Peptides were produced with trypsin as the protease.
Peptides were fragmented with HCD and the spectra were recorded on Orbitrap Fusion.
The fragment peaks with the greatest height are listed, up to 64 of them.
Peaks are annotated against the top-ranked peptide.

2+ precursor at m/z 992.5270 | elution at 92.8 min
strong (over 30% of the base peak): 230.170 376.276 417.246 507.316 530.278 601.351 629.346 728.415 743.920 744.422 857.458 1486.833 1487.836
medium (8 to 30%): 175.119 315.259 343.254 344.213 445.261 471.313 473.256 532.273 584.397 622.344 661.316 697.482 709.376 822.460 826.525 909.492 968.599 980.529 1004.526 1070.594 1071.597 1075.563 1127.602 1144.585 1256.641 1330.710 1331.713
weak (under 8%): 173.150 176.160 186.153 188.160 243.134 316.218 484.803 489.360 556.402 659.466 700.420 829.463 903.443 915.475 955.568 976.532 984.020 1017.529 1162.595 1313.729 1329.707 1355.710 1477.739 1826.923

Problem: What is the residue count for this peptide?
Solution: Residue count: 14.

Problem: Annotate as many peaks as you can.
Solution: 376.276 [y1], 507.316 [y2], 622.344 [y3], 709.376 [y4], 822.460 [y5], 909.492 [y6], 980.529 [y7], 1127.602 [y8], 1256.641 [y9], 1355.710 [y10], 344.213 [b1], 473.256 [b2], 530.278 [b3], 629.346 [b4], 728.415 [b5], 857.458 [b6], 1004.526 [b7], 1075.563 [b8], 1162.595 [b9], 1477.739 [b12], 1144.585 [b9-H2O], 316.218 [a1], 445.261 [a2], 601.351 [a4], 700.420 [a5], 829.463 [a6], 976.532 [a7], 984.020 [parent-NH3^2], 230.170 [whole tag]

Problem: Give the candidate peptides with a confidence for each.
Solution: [TMT6plex]-NEGVVEFASLSDMK[TMT6plex]
Match confidence: confident, 99%